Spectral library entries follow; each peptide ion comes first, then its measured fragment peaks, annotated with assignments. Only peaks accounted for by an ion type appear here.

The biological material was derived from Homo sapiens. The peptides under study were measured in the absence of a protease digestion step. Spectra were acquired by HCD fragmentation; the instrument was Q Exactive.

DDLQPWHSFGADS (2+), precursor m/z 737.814
(159.076 29) "internal AD-CO"|(187.071 49) "internal AD"
(201.123 51) "internal DL-CO"|(203.066 216) "a2+"
(221.077 242) "y2+"|(225.098 41) "internal HS"
(229.118 43) "internal DL"|(231.061 350) "b2+"
(242.150 286) "internal LQ"|(244.093 88) "internal GAD"
(316.150 127) "a3+"|(324.145 28) "internal WH"
(326.134 52) "b3-H2O+"|(331.124 36) "y4-H2O+"
(344.145 409) "b3+"|(421.198 193) "internal PWH"
(454.193 28) "b4-H2O+"|(472.202 49) "b4+"
(496.203 26) "y5+"|(508.230 106) "internal PWHS"
(557.239 31) "y10-H2O++"|(655.300 89) "internal PWHSF"
(702.283 39) "y7-H2O+"|(712.319 81) "internal PWHSFG"
(720.294 260) "y7+"|(892.392 36) "b7+"
(906.370 49) "y8+"|(985.414 126) "y9-H2O+"
(1003.425 1000) "y9+"|(1108.483 28) "b9-H2O+"
(1113.471 60) "y10-H2O+"|(1114.461 133) "y10-NH3+"
(1126.495 27) "b9+"|(1183.516 60) "b10+"
(1226.561 27) "y11-H2O+"|(1254.552 76) "b11+"
Probability: 0.99

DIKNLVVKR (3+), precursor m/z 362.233
(175.119 363) "y1+"|(200.139 50) "internal NL-CO"
(201.123 721) "a2+"|(201.645 83) "y3++"
(228.134 34) "internal NL"|(229.118 50) "b2+"
(251.179 35) "y4++"|(286.187 38) "y2-NH3+"
(303.214 254) "y2+"|(307.721 31) "y5++"
(323.890 398) "y8+++"|(339.202 58) "b3-H2O+"
(356.230 112) "parent-H2O+++"|(356.557 73) "parent-NH3+++"
(357.211 58) "b3+"|(364.742 117) "y6++"
(385.255 44) "y3-NH3+"|(402.282 1000) "y3+"
(420.277 154) "y7-NH3++"|(428.790 666) "y7++"
(453.245 44) "b4-H2O+"|(455.298 30) "internal KNLV"
(471.256 197) "b4+"|(485.332 31) "y8++"
(501.350 235) "y4+"|(556.345 46) "a5+"
(567.313 83) "b5-NH3+"|(584.340 300) "b5+"
(614.434 146) "y5+"|(728.477 248) "y6+"
Probability: 0.99

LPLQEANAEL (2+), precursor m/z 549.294
(132.102 1000) "y1+"|(183.149 72) "a2+"
(211.144 96) "b2+"|(243.134 429) "y2-H2O+"
(339.202 214) "internal PLQ"|(452.286 127) "b4+"
(468.245 155) "internal PLQE"|(539.282 120) "internal PLQEA"
(581.329 204) "b5+"|(652.366 160) "b6+"
(749.383 74) "b7-NH3+"|(766.408 502) "b7+"
(809.450 87) "a8+"|(820.420 100) "b8-NH3+"
(837.446 422) "b8+"|(966.491 140) "b9+"
Probability: 0.98